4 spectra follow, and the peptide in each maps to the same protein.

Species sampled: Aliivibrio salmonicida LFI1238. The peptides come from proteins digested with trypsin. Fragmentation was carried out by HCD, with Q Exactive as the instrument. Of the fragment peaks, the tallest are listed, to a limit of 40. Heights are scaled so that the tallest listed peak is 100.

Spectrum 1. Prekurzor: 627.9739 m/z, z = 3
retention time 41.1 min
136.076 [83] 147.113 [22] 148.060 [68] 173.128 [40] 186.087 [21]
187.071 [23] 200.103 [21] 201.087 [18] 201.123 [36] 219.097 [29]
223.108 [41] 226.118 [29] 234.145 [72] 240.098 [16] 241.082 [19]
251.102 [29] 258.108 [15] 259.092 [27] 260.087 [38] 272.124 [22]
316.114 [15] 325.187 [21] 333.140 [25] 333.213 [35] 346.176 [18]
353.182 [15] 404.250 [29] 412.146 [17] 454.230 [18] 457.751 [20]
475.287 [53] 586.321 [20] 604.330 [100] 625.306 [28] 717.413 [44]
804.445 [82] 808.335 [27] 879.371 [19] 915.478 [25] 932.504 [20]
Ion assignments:
* 147.11 = y1
* 234.15 = y2
* 333.21 = y3
* 404.25 = y4
* 475.29 = y5
* 604.33 = y6
* 717.41 = y7
* 804.45 = y8
* 932.50 = y9
* 251.10 = b2
* 808.34 = b7
* 879.37 = b8
* 586.32 = y6-H2O
* 915.48 = y9-NH3
* 457.75 = y9-H2O++
* 346.18 = b3-H2O
* 223.11 = a2
* 173.13 = int SL-CO
* 187.07 = int GE
* 200.10 = int AQ
* 201.09 = int EA
* 201.12 = int SL
* 241.08 = int EE-H2O
* 259.09 = int EE
* 272.12 = int EAA
* 316.11 = int GEE
* 136.08 = imm. Y
First choice: YSLGEEEAAQSIEAAVSK (almost certain, 99%)

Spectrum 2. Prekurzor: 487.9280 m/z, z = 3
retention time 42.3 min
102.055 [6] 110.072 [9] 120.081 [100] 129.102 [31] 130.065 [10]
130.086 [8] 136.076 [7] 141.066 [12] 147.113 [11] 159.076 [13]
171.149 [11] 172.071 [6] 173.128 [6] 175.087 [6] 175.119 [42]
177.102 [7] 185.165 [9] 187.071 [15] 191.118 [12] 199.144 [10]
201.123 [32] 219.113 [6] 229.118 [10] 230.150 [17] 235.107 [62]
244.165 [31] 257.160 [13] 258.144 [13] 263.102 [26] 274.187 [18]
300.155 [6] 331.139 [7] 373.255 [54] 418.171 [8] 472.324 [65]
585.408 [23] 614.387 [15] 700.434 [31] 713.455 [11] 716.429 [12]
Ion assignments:
* 175.12 = y1
* 274.19 = y2
* 373.26 = y3
* 472.32 = y4
* 585.41 = y5
* 700.43 = y6
* 187.07 = b2
* 300.16 = b3
* 257.16 = y2-NH3
* 159.08 = a2
* 171.15 = int VV-CO
* 172.07 = int GN
* 173.13 = int IS-CO
* 199.14 = int VV
* 201.12 = int IS
* 229.12 = int DI
* 235.11 = int FD-CO
* 258.14 = int ISG
* 263.10 = int FD
* 120.08 = imm. F
First choice: ADISGNGFDIVVVR (almost certain, 99%)

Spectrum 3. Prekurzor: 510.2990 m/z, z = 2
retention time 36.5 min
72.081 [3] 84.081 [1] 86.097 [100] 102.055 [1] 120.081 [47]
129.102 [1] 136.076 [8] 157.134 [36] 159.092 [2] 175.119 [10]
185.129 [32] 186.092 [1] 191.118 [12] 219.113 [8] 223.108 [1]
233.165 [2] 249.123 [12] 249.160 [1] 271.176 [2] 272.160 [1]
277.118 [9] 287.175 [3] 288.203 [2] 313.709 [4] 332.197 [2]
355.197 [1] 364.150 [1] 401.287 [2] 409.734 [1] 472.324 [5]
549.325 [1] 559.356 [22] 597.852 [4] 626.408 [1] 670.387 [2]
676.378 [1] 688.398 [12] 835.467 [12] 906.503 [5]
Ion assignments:
* 175.12 = y1
* 288.20 = y2
* 401.29 = y3
* 472.32 = y4
* 559.36 = y5
* 688.40 = y6
* 835.47 = y7
* 906.50 = y8
* 185.13 = b2
* 332.20 = b3
* 271.18 = y2-NH3
* 670.39 = y6-H2O
* 157.13 = a2
* 191.12 = int AF-CO
* 219.11 = int AF
* 249.12 = int FE-CO
* 272.16 = int SAL
* 277.12 = int FE
* 364.15 = int FES
* 86.10 = imm. L/I
* 102.06 = imm. E
* 120.08 = imm. F
First choice: IAFESALLR (almost certain, 99%)

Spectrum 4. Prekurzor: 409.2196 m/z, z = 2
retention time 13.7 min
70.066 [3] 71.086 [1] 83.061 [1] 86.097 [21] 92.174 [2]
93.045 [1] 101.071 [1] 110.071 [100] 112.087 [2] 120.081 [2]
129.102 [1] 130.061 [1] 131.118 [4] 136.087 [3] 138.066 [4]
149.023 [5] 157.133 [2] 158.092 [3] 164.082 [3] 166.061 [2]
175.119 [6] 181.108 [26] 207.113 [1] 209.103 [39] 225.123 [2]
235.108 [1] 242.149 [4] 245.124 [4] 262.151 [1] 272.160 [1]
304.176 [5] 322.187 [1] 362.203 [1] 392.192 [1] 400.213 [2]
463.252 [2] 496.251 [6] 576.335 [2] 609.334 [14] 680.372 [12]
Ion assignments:
* 175.12 = y1
* 262.15 = y2
* 496.25 = y4
* 609.33 = y5
* 680.37 = y6
* 209.10 = b2
* 322.19 = b3
* 158.09 = y1-NH3
* 245.12 = y2-NH3
* 392.19 = y3-NH3
* 304.18 = b3-H2O
* 181.11 = a2
* 400.21 = parent-H2O++
* 207.11 = int SF-CO
* 235.11 = int SF
* 272.16 = int AIS
* 86.10 = imm. L/I
* 110.07 = imm. H
* 112.09 = imm. R-NH3
* 120.08 = imm. F
First choice: HAISFSR (almost certain, 99%)

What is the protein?
3-isopropylmalate dehydrogenase (leuB, B6ELJ9).

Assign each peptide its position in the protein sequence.
HAISFSR (35-41), ADISGNGFDIVVVR (126-139), IAFESALLR (179-187), YSLGEEEAAQSIEAAVSK (312-329).

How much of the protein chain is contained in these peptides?
That is 48 of 363 residues, so 13%.